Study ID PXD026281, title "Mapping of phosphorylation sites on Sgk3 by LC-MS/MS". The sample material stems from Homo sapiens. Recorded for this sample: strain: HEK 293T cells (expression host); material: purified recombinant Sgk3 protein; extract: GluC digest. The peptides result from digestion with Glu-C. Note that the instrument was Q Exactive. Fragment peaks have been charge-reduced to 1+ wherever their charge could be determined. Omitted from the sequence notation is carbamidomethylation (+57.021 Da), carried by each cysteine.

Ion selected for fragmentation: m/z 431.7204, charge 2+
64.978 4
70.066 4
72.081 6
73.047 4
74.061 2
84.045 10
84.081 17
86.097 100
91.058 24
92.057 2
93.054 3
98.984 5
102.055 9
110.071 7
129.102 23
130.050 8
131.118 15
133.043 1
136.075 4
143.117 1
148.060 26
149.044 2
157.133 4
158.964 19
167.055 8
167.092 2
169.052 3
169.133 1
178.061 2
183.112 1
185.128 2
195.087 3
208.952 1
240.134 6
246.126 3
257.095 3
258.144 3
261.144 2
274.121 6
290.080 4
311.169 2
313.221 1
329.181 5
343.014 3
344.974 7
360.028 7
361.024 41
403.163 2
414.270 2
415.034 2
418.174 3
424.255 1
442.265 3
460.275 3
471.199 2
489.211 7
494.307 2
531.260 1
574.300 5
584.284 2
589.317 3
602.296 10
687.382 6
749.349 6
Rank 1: LCEKAIE
Match confidence: 0.99
Alternatives: nothing close
Modified residues: only the fixed ones
Elemental formula: C36H63N9O13S
Monoisotopic mass: 861.4266 Da
Precursor error: -0.4 ppm
Cleavages seen: 6 of 6
Protein match: Stress-induced-phosphoprotein 1 (STIP1, P31948)
Organism: Homo sapiens
Precursor neutral mass: 861.426 Da
Residues the ladder does not order: none
Fragment matches: {"84.045": "immonium E-H2O", "84.081": "immonium K-NH3", "86.097": "immonium L/I", "102.055": "immonium E", "130.050": "y1-H2O", "133.043": "immonium C(cam)", "148.060": "y1", "246.126": "a2", "261.144": "y2", "274.121": "b2", "311.169": "internal EKA-H2O", "313.221": "internal KAI", "329.181": "internal EKA", "403.163": "b3", "418.174": "internal CEK", "442.265": "y4-H2O", "460.275": "y4", "489.211": "internal CEKA", "531.260": "b4", "574.300": "a5", "584.284": "b5-H2O", "589.317": "y5", "602.296": "b5", "749.349": "y6"}